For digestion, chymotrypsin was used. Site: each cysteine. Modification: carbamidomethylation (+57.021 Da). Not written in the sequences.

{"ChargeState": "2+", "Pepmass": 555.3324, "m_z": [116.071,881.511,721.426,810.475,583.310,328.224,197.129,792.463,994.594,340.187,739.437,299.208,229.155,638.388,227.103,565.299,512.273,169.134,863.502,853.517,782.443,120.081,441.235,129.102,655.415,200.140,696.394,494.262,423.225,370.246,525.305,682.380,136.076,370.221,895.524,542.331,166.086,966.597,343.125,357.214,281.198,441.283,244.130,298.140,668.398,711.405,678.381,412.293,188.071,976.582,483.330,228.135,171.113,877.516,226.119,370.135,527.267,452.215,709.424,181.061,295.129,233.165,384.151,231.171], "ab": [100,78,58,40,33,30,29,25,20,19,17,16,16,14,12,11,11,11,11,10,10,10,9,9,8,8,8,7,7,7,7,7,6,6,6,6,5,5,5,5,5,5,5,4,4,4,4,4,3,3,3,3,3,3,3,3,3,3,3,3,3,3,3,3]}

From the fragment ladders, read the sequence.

Precursor (2+) at m/z 555.3324: neutral mass 1108.650 Da.

b ions, from the N-terminus, starting at a proton (1.007):
b2 200.140: +199.133 = a gap that fits A + K (order open)
b3 299.208: +99.068 = V
b5 525.305: +226.097 = a gap that fits E + P (order open)
b6 638.388: +113.083 = L/I
b7 739.437: +101.049 = T
b8 810.475: +71.038 = A
b9 881.511: +71.036 = A
b10 994.594: +113.083 = L/I
The last b ion falls 97.05 short of MH+ minus water, which corresponds to P

Together the steps give (199.133 Da)V(226.097 Da)LTAALP, with each open stretch written as its mass. I and L are not distinguished.

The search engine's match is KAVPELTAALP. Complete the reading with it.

199.133 Da is KA, whose residues add up to 199.132.
226.097 Da is PE, whose residues add up to 226.095.
The whole peptide comes to 1108.649 Da, against 1108.650 measured.

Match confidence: 99%
Ions assigned:
* 116.07 = y1
* 881.51 = b9
* 721.43 = b7-18
* 810.48 = b8
* 583.31 = int. PELTAA
* 197.13 = int. VP
* 792.46 = b8-18
* 994.59 = b10
* 340.19 = int. PEL
* 739.44 = b7
* 299.21 = b3
* 229.16 = y2
* 638.39 = b6
* 227.10 = int. PE
* 512.27 = int. PELTA
* 169.13 = int. VP-28
* 863.50 = b9-18
* 853.52 = a9
* 441.24 = int. PELT
* 200.14 = b2
* 696.39 = y7-18
* 525.31 = b5
* 370.22 = b7^2+
* 966.60 = a10
* 357.21 = int. LTAA
* 281.20 = b3-18
* 244.13 = int. TAA
* 976.58 = b10-18
* 171.11 = int. AV
* 226.12 = int. TAA-18